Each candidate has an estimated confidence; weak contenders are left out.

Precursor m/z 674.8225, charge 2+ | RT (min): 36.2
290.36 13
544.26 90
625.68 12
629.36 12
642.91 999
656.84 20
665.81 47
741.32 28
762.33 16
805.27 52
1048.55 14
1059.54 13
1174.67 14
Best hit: (+229.16)-AAGDAM(+15.99)PAEDR
Conf.: probable
Not ruled out: none in contention
PTMs: a TMT 6/10/11-plex tag on the N-terminus and oxidation on M6 | Calculated monoisotopic mass: 1347.6292 Da | Intensity explained: 17% | Backbone bonds with an ion: 4 of 10 | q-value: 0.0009 | From protein: Uncharacterized protein (PAPYR_6916, A0ABQ8ULB2) | Organism: Paratrimastix pyriformis | Precursor neutral mass: 1347.630 Da
Assigned peaks:
544.26,b4
665.81,p-H2O^2+
762.33,b6
805.27,y7
1059.54,b9
1174.67,b10

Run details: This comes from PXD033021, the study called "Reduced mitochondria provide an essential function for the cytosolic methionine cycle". Species sampled: Paratrimastix pyriformis. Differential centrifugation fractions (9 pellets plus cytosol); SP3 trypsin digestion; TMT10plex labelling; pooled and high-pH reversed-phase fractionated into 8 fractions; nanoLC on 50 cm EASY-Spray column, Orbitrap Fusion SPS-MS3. Conditions of this sample: material: cells; tmt channels: differential centrifugation subcellular fractions (LOPIT). Digested with trypsin. Spectra were recorded on Orbitrap Fusion using CID fragmentation. MS2 resolution: low (0.5 m/z tolerance).